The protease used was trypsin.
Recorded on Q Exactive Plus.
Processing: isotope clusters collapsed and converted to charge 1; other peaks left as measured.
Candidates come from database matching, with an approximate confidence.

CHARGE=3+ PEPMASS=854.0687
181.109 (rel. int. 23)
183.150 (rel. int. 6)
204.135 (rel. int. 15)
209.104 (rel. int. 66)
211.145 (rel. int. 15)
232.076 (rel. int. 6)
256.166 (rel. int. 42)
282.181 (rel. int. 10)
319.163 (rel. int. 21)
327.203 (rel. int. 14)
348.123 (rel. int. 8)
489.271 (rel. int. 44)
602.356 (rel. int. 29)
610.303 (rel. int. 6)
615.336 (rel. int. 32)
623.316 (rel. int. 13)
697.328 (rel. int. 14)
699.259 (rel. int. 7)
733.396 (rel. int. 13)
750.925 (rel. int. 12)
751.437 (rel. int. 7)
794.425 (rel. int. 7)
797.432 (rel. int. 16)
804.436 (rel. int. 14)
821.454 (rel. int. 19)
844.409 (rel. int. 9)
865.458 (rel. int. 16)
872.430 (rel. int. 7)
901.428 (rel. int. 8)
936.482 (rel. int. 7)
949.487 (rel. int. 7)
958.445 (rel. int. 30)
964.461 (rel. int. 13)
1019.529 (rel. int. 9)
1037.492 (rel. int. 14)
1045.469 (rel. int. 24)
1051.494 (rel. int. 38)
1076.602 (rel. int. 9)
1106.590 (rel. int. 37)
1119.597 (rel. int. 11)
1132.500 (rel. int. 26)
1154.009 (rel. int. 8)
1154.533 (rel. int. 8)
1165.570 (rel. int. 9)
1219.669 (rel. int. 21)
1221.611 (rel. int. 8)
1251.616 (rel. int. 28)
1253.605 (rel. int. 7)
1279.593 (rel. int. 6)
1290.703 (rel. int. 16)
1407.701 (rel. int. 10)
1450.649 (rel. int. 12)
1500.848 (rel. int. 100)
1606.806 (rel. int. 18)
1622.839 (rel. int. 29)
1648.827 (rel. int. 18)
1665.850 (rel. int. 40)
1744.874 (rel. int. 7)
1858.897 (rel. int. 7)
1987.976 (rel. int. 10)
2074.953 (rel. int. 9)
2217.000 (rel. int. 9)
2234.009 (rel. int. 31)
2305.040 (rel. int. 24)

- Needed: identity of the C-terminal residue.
  Lysine [K].

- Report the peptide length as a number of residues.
  It contains 26 residues.

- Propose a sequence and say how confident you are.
  - GVVAC(+57.02)SAGN(+0.98)HAQGVSLSC(+57.02)AMLGIDGK | 0.95

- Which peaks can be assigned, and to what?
  m/z 204.135: y2
m/z 256.166: b3
m/z 319.163: y3
m/z 327.203: b4
m/z 489.271: y5
m/z 602.356: y6
m/z 733.396: y7
m/z 804.436: y8
m/z 872.430: y17(2+)
m/z 958.445: y19(2+)
m/z 964.461: y9
m/z 1037.492: y21(2+)
m/z 1051.494: y10
m/z 1251.616: y12
m/z 1407.701: y14
m/z 1606.806: y16
m/z 1858.897: y18
m/z 2217.000: y22-NH3
m/z 2234.009: y22
m/z 2305.040: y23

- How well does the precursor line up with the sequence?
  theoretical_mz=854.0699; error=-1.4 ppm.